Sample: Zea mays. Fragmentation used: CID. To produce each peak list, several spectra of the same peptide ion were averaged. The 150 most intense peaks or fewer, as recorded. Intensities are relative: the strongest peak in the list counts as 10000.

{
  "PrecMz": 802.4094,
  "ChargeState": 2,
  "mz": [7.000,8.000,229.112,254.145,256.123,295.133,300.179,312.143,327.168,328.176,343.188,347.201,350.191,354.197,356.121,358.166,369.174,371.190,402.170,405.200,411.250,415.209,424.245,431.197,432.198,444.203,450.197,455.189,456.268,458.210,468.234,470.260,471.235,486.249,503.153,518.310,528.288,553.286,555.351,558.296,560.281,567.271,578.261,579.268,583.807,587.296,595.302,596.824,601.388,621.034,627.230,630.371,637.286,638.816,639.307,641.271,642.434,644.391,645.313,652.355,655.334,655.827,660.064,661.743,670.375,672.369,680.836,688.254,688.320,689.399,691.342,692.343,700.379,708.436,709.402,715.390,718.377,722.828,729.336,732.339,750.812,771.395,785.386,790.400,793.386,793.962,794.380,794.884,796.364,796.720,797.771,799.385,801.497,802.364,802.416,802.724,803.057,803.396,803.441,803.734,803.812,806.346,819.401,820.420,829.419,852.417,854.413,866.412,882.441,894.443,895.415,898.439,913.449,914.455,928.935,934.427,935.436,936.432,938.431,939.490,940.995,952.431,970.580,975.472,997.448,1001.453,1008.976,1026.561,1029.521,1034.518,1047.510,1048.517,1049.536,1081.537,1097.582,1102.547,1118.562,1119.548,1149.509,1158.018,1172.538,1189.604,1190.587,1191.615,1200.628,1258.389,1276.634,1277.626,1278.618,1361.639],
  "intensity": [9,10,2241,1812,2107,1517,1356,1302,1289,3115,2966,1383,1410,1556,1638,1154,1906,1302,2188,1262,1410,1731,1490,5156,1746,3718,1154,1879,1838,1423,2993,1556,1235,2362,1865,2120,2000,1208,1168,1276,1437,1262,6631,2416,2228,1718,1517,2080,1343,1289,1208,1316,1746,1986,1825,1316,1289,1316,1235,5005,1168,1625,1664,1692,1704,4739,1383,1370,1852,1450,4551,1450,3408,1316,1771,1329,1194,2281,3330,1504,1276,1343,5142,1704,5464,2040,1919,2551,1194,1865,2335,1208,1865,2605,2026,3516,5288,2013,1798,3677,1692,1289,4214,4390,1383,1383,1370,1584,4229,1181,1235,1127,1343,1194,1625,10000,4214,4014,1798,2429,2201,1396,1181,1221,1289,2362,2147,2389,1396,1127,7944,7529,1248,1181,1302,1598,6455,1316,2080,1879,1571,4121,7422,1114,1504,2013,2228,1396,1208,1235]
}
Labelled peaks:
- 431.197: y3
- 578.261: y4
- 691.342: y5
- 819.401: y6
- 934.427: y7
- 1047.510: y8
- 1118.562: y9
- 1189.604: y10
- 595.302: y10^2+
- 1276.634: y11
- 638.816: y11^2+
- 688.320: y12^2+
- 229.112: b2
- 328.176: b3
- 415.209: b4
- 486.249: b5
- 670.375: b7
- 785.386: b8
- 913.449: b9
- 1026.561: b10
- 655.827: b12^2+
- 1029.521: y8-H2O
- 1172.538: y10-NH3
- 468.234: b5-H2O
- 652.355: b7-H2O
- 895.415: b9-H2O
- 300.179: a3
- 793.386: precursor-H2O^2+
- 343.188: SAAL internal
- 371.190: AALD internal
- 470.260: LDQI internal
- 432.198: y3 isotope
- 579.268: y4 isotope
- 639.307: y11^2+ isotope
- 692.343: y5 isotope
- 914.455: b9 isotope
- 935.436: y7 isotope
- 936.432: y7 2nd isotope
- 1048.517: y8 isotope
- 1049.536: y8 2nd isotope
- 1119.548: y9 isotope
- 1277.626: y11 isotope
- 1278.618: y11 2nd isotope
Matches: {"LDVSAALDQIFHQF": "99%"}
Share of listed intensity explained: 41%; Bonds covered: 11 of 13; Order taken from the database: L1-D2, Q13-F14